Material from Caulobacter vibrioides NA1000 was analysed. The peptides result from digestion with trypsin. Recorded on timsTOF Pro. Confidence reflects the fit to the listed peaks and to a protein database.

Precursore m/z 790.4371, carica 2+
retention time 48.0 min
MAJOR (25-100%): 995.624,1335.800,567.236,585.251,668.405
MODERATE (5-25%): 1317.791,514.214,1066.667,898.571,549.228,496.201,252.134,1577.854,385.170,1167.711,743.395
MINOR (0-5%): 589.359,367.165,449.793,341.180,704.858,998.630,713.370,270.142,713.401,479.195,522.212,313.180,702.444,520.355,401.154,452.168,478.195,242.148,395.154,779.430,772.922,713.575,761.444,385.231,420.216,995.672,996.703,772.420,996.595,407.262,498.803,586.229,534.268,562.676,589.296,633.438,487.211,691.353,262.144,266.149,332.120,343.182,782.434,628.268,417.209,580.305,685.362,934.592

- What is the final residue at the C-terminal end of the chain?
  It is arginine (R).

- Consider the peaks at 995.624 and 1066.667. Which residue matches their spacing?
  The observed gap, 71.043, agrees with the residue mass of alanine (A), 71.037.

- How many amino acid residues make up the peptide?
  Length: 15 residues.

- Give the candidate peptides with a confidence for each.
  {"EDPATAPPVLLLTSR": "99%"}

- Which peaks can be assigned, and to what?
  266.149 internal-APP | 341.180 internal-PATA | 385.170 internal-DPAT | 395.154 b_4-18 | 407.262 internal-PPVL | 449.793 y_8^2+ | 496.201 b_5-18 | 514.214 b_5 | 567.236 b_6-18 | 585.251 b_6 | 589.359 y_5 | 668.405 y_13^2+ | 702.444 y_6 | 898.571 y_8 | 995.624 y_9 | 1066.667 y_10 | 1167.711 y_11 | 1317.791 y_13-18 | 1335.800 y_13